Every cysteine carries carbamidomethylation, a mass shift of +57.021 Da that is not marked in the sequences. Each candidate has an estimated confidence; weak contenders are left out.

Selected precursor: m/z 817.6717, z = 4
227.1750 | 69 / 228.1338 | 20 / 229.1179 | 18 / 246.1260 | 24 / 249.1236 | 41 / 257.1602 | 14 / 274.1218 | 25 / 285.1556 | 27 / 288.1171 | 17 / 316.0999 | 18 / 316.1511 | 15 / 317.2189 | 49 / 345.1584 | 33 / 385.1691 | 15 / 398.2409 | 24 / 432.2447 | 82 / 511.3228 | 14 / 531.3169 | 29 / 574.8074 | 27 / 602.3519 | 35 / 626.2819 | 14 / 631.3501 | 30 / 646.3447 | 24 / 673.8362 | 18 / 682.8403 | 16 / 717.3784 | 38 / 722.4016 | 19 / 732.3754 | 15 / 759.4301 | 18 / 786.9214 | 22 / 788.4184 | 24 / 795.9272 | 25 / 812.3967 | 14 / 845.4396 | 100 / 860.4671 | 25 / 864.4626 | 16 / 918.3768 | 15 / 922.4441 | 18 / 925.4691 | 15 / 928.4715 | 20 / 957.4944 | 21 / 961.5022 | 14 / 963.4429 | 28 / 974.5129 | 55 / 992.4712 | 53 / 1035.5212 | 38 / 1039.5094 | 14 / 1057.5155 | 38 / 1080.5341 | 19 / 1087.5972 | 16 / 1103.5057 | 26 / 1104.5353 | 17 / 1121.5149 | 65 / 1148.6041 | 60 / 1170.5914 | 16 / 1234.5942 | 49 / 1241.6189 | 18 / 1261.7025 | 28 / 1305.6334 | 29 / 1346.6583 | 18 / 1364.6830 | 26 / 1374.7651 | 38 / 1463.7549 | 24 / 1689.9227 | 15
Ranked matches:
1. IIGGGIVGTHAGDLISEVCLAIEM(+15.99)GADAVDIGK (prob. 0.99)
Chemical formula: C140H235N37O48S2; Calculated mass: 3266.6527 Da; Explained intensity: 68%; Bonds covered: 20 of 32; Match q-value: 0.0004; From protein: Dihydrolipoyl dehydrogenase (lpdA, Q1LP41); Position in protein: 528-560; Precursor neutral mass: 3266.658 Da
Fragment annotation: 227.1750 b2 | 228.1338 int. IGG | 229.1179 int. DL | 246.1260 int. CL-CO | 257.1602 y5-H2O^2 | 274.1218 int. CL | 285.1556 int. IGGG | 316.1511 int. SEV | 317.2189 y3 | 345.1584 int. CLA | 398.2409 b5 | 432.2447 y4 | 511.3228 b6 | 531.3169 y5 | 574.8074 b13^2 | 602.3519 y6 | 631.3501 b14^2 | 717.3784 y7 | 722.4016 b16-H2O^2 | 786.9214 b17-H2O^2 | 788.4184 y8 | 795.9272 b17^2 | 845.4396 y9 | 925.4691 b19^2 | 928.4715 y10-CH4SO | 957.4944 y28^3 | 992.4712 y10 | 1057.5155 y11-CH4SO | 1103.5057 y11-H2O | 1121.5149 y11 | 1148.6041 b13 | 1234.5942 y12 | 1241.6189 y24-H2O^2 | 1261.7025 b14 | 1305.6334 y13 | 1374.7651 b15 | 1689.9227 b18
Looks chimeric with: TFLDAQTADLTDAINTLEDAIAK, 3+, precursor 817.42. Ions: 249.1236 b2 | 646.3447 y6 | 759.4301 y7 | 860.4671 y8 | 963.4429 b9 | 974.5129 y9 | 1087.5972 y10

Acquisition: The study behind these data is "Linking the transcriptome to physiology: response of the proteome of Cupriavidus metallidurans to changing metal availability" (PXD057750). In terms of species, the sample is from Cupriavidus metallidurans CH34. Protein digestion was performed with trypsin. These are HCD spectra acquired on Orbitrap Exploris 480.